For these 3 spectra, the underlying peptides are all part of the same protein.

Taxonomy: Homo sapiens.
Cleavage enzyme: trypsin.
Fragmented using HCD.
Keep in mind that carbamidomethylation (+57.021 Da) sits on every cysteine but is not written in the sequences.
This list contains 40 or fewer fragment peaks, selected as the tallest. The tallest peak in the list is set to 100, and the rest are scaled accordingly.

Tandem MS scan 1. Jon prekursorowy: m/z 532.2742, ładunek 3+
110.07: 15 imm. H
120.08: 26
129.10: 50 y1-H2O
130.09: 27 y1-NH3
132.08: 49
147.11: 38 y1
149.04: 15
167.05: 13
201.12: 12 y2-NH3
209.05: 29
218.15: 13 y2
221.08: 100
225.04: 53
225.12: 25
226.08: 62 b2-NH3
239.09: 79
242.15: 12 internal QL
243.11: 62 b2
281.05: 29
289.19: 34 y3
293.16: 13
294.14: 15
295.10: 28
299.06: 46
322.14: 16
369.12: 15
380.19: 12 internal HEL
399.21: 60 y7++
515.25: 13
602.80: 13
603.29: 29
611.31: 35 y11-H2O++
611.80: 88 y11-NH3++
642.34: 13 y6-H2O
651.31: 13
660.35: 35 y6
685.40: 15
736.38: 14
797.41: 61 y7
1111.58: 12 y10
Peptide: NQLQNTVHELEAAK
P(correct): 99%
Could also be: n/a

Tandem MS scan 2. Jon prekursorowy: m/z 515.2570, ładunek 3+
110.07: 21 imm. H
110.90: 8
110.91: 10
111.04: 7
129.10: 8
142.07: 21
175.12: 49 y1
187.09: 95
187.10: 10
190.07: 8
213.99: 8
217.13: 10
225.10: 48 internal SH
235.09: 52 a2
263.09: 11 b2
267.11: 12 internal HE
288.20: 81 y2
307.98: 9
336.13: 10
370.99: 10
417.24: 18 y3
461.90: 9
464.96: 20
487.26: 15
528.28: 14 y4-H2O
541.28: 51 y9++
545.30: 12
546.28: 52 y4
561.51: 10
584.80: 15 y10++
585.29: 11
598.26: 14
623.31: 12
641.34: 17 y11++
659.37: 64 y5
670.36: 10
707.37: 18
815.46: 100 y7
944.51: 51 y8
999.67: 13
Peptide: MMLSHEGVLQ[Deamidated]EIR
P(correct): 99%
Could also be: n/a

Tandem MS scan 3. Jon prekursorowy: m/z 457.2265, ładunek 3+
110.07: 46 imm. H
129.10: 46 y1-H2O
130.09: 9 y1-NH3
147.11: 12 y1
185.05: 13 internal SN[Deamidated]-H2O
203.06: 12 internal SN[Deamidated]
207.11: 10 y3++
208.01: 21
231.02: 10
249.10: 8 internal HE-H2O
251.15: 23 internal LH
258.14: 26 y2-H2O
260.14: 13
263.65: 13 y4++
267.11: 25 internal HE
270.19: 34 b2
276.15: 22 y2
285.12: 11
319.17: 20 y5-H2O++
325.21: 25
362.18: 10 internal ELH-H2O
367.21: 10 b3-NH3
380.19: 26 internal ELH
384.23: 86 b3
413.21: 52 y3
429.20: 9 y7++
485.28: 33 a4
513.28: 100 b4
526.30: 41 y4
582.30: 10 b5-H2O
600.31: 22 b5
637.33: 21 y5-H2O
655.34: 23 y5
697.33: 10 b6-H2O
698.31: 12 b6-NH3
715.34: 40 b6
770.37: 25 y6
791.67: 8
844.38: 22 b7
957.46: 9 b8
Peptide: RLNESN[Deamidated]ELHEK
P(correct): 99%
Could also be: n/a

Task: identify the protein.
Coiled-coil domain-containing protein 158 (CCDC158, Q5M9N0).

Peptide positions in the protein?
RLNESNELHEK (93-103), NQLQNTVHELEAAK (145-158), MMLSHEGVLQEIR (178-190).

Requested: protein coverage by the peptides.
The covered part amounts to 38 of 1113 residues (3%).